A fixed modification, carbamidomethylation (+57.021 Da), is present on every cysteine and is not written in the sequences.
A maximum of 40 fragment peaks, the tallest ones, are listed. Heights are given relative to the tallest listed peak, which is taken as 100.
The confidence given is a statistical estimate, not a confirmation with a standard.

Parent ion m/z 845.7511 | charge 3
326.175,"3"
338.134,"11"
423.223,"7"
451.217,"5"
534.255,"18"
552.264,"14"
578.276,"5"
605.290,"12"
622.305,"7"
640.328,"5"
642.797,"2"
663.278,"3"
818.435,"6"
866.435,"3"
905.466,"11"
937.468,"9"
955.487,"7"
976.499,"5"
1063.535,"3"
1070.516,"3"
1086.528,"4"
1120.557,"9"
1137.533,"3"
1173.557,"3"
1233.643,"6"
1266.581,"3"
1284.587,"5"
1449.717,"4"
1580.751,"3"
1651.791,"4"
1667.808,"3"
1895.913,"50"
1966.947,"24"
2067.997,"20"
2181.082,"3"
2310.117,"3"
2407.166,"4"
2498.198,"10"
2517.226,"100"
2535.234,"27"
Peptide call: QPELTAPFAMSEIGSASGTSSNKPK (confidence 99%)
Formula: C108H175N29O39S; Monoisotopic mass: 2534.2323 Da; Error: -0.3 ppm; Intensity explained: 59%; Bonds covered: 16 of 24; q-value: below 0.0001; From protein: Polysaccharide export protein (Amuc_2077, B2UPB5); Location: 68-92; Taxon: Akkermansia muciniphila; Precursor neutral mass: 2534.231 Da; Residues the ladder does not order: P7-F8, G18-K25
Fragment assignments: 338.134 (b3-NH3), 451.217 (b4-NH3), 552.264 (b5-NH3), 640.328 (b6), 663.278 (PFAMSE internal), 818.435 (y8), 866.435 (b8-H2O), 905.466 (y9), 937.468 (b9-H2O), 955.487 (b9), 976.499 (y10), 1063.535 (y11), 1086.528 (b10), 1120.557 (y12), 1137.533 (b23-H2O++), 1173.557 (b11), 1233.643 (y13), 1284.587 (b12-H2O), 1449.717 (y15), 1580.751 (y16), 1651.791 (y17), 1895.913 (y19), 1966.947 (y20), 2067.997 (y21), 2181.082 (y22), 2310.117 (y23), 2407.166 (y24), 2535.234 (precursor)

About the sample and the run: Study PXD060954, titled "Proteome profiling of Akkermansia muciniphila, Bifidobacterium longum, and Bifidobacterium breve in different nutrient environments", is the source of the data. The sample was prepared from Akkermansia muciniphila ATCC BAA-835. The sample: strain: ATCC BAA-835; treatment: monoculture; medium: BHI base medium; material: cell pellet; time: 24 h. For digestion, trypsin was used. For these measurements the instrument was timsTOF Pro.